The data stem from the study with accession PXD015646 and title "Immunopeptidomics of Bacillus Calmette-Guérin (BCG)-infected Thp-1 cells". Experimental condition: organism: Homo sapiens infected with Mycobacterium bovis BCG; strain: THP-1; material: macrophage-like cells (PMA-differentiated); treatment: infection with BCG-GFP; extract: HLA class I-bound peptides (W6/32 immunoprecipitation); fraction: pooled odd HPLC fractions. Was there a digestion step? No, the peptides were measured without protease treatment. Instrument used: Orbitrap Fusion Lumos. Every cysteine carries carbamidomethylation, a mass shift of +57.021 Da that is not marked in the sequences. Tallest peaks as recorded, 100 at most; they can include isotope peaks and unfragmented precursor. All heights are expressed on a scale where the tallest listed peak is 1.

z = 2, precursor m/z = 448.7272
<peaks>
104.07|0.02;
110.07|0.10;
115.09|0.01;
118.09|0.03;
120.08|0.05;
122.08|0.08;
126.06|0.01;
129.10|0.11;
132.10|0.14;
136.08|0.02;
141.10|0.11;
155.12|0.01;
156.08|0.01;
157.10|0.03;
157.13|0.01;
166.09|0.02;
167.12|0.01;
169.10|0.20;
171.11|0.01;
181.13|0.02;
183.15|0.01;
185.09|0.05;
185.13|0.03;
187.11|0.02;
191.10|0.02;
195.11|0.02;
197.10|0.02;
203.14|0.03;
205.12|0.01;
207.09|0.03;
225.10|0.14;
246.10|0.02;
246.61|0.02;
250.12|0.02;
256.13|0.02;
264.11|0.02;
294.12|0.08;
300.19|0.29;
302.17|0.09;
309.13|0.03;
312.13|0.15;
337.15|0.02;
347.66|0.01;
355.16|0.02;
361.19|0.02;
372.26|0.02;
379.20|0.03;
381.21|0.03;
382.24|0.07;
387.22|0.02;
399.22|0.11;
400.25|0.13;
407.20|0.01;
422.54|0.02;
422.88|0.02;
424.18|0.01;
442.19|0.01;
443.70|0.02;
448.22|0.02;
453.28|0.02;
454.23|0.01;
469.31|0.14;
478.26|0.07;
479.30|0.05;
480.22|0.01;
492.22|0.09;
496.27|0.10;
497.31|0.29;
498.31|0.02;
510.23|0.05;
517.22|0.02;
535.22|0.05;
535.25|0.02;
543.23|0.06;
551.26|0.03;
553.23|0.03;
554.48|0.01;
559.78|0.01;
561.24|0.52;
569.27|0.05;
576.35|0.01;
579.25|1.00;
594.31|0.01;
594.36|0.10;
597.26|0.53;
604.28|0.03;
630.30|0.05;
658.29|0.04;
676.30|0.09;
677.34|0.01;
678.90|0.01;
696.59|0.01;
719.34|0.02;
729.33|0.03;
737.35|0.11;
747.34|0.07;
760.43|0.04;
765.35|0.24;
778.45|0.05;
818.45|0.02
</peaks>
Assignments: 132.10 (y1), 203.14 (y2), 300.19 (y3), 387.22 (y4), 225.10 (b2), 312.13 (b3), 510.23 (b5), 597.26 (b6), 347.66 (b7^2), 765.35 (b8), 185.13 (y2-18), 207.09 (b2-18), 294.12 (b3-18), 492.22 (b5-18), 246.61 (b5-18^2), 579.25 (b6-18), 676.30 (b7-18), 747.34 (b8-18), 197.10 (a2), 569.27 (a6), 737.35 (a8), 141.10 (PA-28 internal), 157.10 (SP-28 internal), 169.10 (PA internal), 185.09 (SP internal), 256.13 (SPA internal), 454.23 (PTSPA internal), 110.07 (Imm-H)
Proposed peptide: HSSPTSPAL
Conf.: 0.99
Also possible: none
Modified residues: none
Chemical formula: C38H61N11O14
Theoretical neutral mass: 895.4399 Da
Error: -0.1 ppm
Matched intensity: 54%
Backbone bonds with an ion: 6 of 8
Order not fixed by the main ion series: H1-S2, P4-T5